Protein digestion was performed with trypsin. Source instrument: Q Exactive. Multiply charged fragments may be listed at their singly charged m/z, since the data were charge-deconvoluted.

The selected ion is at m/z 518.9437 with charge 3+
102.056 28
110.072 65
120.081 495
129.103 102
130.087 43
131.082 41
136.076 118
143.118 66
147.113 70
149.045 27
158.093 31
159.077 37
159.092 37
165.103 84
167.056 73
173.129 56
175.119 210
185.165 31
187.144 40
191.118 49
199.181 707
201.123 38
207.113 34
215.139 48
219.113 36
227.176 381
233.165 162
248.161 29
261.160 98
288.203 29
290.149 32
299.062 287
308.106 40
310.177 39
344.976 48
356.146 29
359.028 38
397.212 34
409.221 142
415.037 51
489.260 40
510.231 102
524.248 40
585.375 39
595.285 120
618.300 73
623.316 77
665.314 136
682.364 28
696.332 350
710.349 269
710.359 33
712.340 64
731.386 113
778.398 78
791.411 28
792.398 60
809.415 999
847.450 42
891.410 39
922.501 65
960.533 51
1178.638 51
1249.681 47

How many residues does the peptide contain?
Number of residues: 14.

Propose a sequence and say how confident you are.
  ASFAAFLEKDQVTK (prob. 99%)

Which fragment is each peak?
102.056 (imm(E)), 120.081 (imm(F)), 129.103 (y1-H2O), 130.087 (y1-NH3), 131.082 (a2), 147.113 (y1), 159.077 (b2), 248.161 (y2), 595.285 (b6), 847.450 (y7), 960.533 (y8), 1178.638 (y10), 1249.681 (y11)

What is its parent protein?
Dynein heavy chain, putative (Tb11.02.0760, Q386I6), residues 1033 to 1046.

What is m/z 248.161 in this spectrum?
You are looking at y2 at m/z 248.161, which corresponds to the last 2 residues (TK), charge 1+.

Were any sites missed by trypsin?
The peptide has 1, after K9.